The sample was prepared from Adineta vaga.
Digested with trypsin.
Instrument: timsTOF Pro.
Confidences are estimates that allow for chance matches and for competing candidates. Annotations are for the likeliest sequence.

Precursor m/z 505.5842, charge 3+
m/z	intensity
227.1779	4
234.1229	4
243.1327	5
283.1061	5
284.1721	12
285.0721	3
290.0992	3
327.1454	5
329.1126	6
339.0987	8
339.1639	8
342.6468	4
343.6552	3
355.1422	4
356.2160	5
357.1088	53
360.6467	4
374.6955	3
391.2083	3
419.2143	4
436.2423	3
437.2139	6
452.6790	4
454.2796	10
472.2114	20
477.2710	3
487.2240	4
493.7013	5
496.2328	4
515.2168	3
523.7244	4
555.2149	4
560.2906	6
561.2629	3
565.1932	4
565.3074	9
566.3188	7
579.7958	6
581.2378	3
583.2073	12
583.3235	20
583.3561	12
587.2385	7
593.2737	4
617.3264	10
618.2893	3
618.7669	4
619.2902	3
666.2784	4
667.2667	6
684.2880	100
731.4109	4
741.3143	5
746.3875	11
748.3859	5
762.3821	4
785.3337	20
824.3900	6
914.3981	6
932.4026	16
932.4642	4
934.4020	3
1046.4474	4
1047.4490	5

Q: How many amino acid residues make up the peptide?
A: 12 residues.

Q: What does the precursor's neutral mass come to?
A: 1513.731 Da = 3 × (m/z − 1.00728).

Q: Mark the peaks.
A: 472.2114 y3 +C(+57.02)HR | 587.2385 y4 +D | 684.2880 y5 +P | 342.6468 y5++ | 785.3337 y6 +T | 932.4026 y7 +F | 1046.4474 y8 +N | 523.7244 y8++ | 227.1779 b2 +LL | 356.2160 b3 +E | 583.3561 b5 +IN | 666.2784 y5-H2O | 667.2667 y5-NH3 | 914.3981 y7-H2O | 515.2168 y8-NH3++ | 566.3188 b5-NH3 | 243.1327 internal-LE | 1047.4490 y8 isotope

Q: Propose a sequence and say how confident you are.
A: LLEINFTPDC(+57.02)HR, probability 0.99

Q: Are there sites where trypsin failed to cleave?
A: No.

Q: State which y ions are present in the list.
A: y3, y4, y5, y6, y7 and y8.